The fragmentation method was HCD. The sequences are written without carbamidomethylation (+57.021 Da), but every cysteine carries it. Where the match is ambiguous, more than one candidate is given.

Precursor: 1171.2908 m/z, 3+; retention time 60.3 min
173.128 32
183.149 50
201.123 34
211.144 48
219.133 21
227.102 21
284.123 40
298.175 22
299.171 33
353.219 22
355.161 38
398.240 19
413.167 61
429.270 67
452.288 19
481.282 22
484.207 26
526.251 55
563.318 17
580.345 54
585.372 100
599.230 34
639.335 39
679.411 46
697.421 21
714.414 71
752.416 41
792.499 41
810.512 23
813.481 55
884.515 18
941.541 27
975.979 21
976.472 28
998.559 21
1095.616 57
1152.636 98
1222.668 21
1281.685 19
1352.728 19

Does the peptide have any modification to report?
Negative.

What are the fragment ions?
219.133	y2
429.270	y4
585.372	y5
714.414	y6
813.481	y7
884.515	y8
941.541	y9
998.559	y10
1095.616	y11
1152.636	y12
1281.685	y13
1352.728	y14
975.979	y19 2+
201.123	b2
697.421	b7
810.512	b8
1222.668	b12
398.240	y7-H2O 2+
353.219	b4-H2O
481.282	b5-H2O
580.345	b6-H2O
679.411	b7-H2O
792.499	b8-H2O
173.128	a2
183.149	int(LP-CO)
211.144	int(LP)
227.102	int(PE)
284.123	int(PGE)
298.175	int(PLS)
299.171	int(LGQ)
355.161	int(PEQ)
413.167	int(PGEE)
484.207	int(PEQE)
526.251	int(PGEEL)
599.230	int(PEQED)
639.335	int(PGEELL)
976.472	y19 2+ iso1

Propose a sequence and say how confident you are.
TVLGQVVLPGEELLLPEQEDAEGPGGAVERPLSL (99%)

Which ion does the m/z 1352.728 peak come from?
At m/z 1352.728 the ion is y14, which denotes the last 14 residues (AEGPGGAVERPLSL), charge 1+.

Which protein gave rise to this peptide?
Exosome complex component RRP40 (EXOSC3, Q9NQT5), residues 22 to 55.

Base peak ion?
m/z 585.372 = y5; the last 5 residues (RPLSL), charge 1+.

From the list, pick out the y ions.
y2, y4, y5, y6, y7, y8, y9, y10, y11, y12, y13, y14 and y19.